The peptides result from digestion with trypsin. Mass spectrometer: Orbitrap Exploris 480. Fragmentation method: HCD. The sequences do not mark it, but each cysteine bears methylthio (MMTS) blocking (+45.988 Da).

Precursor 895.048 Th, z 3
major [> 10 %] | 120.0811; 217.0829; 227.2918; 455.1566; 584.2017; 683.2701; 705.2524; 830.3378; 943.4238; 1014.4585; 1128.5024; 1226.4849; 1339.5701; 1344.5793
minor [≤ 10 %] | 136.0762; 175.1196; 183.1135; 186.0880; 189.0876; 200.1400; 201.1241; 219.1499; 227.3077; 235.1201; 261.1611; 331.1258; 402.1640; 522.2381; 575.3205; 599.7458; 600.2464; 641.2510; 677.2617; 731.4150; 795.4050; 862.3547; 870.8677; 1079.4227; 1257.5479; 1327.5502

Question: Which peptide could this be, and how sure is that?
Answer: {"GCTM(ox)LHPGYGFLSENALFVEMCR": "secure, 99%"}

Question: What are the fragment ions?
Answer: imm F (120.0811), imm Y (136.0762), y1+ (175.1196), internal LS-H2O (183.1135), internal NA (186.0880), internal SE-CO (189.0876), internal LS (201.1241), internal SE (217.0829), internal HP (235.1201), internal FL (261.1611), internal SEN (331.1258), internal SENA (402.1640), y3+ (455.1566), internal PGYGF (522.2381), y4+ (584.2017), a6+ (677.2617), y5+ (683.2701), b6+ (705.2524), y6+ (830.3378), b16-NH3++ (862.3547), b16++ (870.8677), y7+ (943.4238), y8+ (1014.4585), b10+ (1079.4227), y9+ (1128.5024), b11+ (1226.4849), y10+ (1257.5479), y11-NH3+ (1327.5502), b12+ (1339.5701), y11+ (1344.5793)

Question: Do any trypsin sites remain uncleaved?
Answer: It has none.

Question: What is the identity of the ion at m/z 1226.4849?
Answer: Peak at m/z 1226.4849, assigned b11+: the first 11 residues (GCTMLHPGYGF), charge 1+.

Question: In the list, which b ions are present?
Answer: b6, b10, b11, b12 and b16.